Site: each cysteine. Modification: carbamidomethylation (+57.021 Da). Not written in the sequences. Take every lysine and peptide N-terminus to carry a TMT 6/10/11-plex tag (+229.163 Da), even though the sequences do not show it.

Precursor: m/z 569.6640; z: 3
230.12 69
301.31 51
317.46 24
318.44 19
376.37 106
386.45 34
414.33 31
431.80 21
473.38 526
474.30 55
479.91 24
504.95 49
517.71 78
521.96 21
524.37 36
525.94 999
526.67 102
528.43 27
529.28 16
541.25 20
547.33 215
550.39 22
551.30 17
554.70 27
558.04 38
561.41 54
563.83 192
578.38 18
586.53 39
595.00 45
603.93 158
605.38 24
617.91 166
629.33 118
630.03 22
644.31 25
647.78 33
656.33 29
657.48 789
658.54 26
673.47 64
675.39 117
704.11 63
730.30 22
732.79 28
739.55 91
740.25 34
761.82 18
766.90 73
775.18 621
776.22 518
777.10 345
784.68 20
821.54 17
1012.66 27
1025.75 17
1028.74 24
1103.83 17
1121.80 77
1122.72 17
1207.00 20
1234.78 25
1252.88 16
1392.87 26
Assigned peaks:
301.31 b1
376.37 y1
386.45 a2
414.33 b2
473.38 y2
474.30 y2 M+1
528.43 b3
561.41 b9^2+
563.83 prec-H2O^3+
586.53 y3
617.91 b10^2+
657.48 b11-H2O^2+
673.47 y4
704.11 y11^2+
1028.74 y8
1121.80 b9
1122.72 b9 M+1
1234.78 b10
Top hit: ALNEGGLQSIPK with a sodium ion in place of a proton (+21.982 Da) (unlocalised) [90%]
Protein match: Electron transfer flavoprotein-ubiquinone oxidoreductase, mitochondrial (Etfdh, Q921G7) | Residues: 364-375 | Taxon: Mus musculus

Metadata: Sample organism: Mus musculus. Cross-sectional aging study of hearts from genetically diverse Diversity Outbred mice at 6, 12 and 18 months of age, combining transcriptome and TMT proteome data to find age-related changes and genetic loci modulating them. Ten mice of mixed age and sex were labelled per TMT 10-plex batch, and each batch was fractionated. Experimental condition: strain: Diversity Outbred; material: heart; mixed in run: 10 mice of ages 6, 12 and 18 months, both sexes. The peptides come from proteins digested with trypsin. The measurements used Orbitrap Fusion as the mass spectrometer and CID for fragmentation. The fragment scans are low resolution (about ±0.5 m/z).